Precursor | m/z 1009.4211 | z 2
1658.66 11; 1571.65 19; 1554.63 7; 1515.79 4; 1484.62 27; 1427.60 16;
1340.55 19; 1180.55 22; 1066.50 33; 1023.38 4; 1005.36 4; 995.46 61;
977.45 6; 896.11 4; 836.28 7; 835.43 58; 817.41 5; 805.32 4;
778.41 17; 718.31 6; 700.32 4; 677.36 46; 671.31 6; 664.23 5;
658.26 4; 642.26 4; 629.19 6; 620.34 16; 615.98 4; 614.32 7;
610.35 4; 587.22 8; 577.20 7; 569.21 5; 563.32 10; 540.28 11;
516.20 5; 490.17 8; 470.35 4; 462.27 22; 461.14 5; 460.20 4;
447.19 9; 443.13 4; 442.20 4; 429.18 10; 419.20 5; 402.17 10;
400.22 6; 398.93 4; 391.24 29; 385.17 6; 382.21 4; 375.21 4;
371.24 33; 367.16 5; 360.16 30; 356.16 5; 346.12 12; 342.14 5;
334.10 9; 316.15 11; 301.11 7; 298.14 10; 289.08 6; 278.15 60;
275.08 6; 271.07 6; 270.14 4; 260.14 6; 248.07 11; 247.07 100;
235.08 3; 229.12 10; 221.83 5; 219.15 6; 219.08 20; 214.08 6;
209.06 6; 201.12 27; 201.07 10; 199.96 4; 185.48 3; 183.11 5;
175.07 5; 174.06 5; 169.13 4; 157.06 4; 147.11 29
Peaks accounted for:
ion	m/z
y1 +K	147.11
y2 +M	278.15
y3 +L	391.24
y4 +A	462.27
y5 +T	563.32
y6 +G	620.34
y7 +G	677.36
y8 +T	778.41
y9 +G	835.43
y10 +C[Carbamidomethyl]	995.46
y11 +A	1066.50
y12 +N	1180.55
y14 +SC[Carbamidomethyl]	1427.60
y15 +G	1484.62
y16 +S	1571.65
b2 +MD	247.07
b3 +L	360.16
b4 +S	447.19
b10	1023.38
y2-H2O	260.14
y10-H2O	977.45
y16-NH3	1554.63
b3-H2O	342.14
b4-H2O	429.18
a2	219.08
a4	419.20
internal-SS-H2O	157.06
internal-SS	175.07
internal-LS-H2O	183.11
internal-LS	201.12
internal-DL	229.12
internal-C[Carbamidomethyl]N	275.08
internal-DLS-H2O	298.14
internal-DLS	316.15
internal-C[Carbamidomethyl]NA	346.12
Assignment: MDLSSGSC[Carbamidomethyl]NAC[Carbamidomethyl]GTGGTALMK
Conf.: confident, 99%
Share of listed intensity explained: 69%
Cleavages seen: 17 of 19
Protein: Uncharacterized protein (NITMOv2_1138, A0A0K2G9N3)
Observed mass: 2016.828 Da

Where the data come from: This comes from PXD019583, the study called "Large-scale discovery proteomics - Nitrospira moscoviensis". This sample is of Nitrospira moscoviensis origin. The sample: run type: fraction series; strain: M-1; genome: NZ_CP011801.1; material: cells; medium: NOB mineral salts medium with nitrite; setting: membrane bioreactor, steady state; extract: soluble protein fraction, high pH reversed-phase fractionated; fraction: high pH fraction 4. Protein cleavage by trypsin. The data come from Q Exactive.